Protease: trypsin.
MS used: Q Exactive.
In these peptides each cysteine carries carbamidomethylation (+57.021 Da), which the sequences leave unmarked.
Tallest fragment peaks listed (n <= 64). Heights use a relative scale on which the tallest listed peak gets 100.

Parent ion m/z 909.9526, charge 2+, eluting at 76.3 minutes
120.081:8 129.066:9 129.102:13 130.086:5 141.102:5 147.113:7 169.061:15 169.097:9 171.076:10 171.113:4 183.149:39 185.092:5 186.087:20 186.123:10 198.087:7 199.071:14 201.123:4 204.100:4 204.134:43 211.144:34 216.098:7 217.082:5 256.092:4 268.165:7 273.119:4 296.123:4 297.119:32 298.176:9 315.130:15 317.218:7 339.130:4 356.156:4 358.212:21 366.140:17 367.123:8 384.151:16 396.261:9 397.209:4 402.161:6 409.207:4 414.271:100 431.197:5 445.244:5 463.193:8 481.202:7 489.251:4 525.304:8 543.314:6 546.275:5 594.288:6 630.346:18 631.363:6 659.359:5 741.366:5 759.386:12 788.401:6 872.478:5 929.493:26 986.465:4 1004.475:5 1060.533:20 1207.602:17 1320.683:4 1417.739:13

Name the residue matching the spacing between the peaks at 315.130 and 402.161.
The peaks are 87.031 apart, matching serine (S) with residue mass 87.032.

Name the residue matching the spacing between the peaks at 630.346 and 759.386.
The distance between the peaks is 129.040, which fits the residue mass of glutamate (E), 129.043.

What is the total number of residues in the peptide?
The peptide is 17 residues long.

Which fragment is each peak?
y1 +K (147.113) | y2 +G (204.134) | y3 +I (317.218) | y4 +P (414.271) | y5 +E (543.314) | y6 +S (630.346) | y7 +E (759.386) | y8 +L (872.478) | y9 +G (929.493) | y11 +FM (1207.602) | y12 +L (1320.683) | y13 +P (1417.739) | b3 +EGQ (315.130) | b4 +S (402.161) | y1-18 (129.102) | y1-17 (130.086) | y2-18 (186.123) | y4-18 (396.261) | y5-18 (525.304) | b2-18 (169.061) | b3-18 (297.119) | b4-18 (384.151) | b5-18 (481.202) | b6-18 (594.288) | int(GL) (171.113) | int(PL-28) (183.149) | int(SP) (185.092) | int(GQ) (186.087) | int(QS-18) (198.087) | int(ES-18) (199.071) | int(PL) (211.144) | int(QS) (216.098) | int(ES) (217.082) | int(PIG) (268.165) | int(GQS) (273.119) | int(SPL) (298.176) | int(PLF) (358.212) | int(EPIG) (397.209) | int(MGLE) (431.197) | int(SPLF) (445.244) | int(PLFM) (489.251) | int(PLFMG) (546.275) | int(PLFMGL) (659.359) | immonium F (120.081)

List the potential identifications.
EGQSPLFMGLESEPIGK
Probability correct: 0.99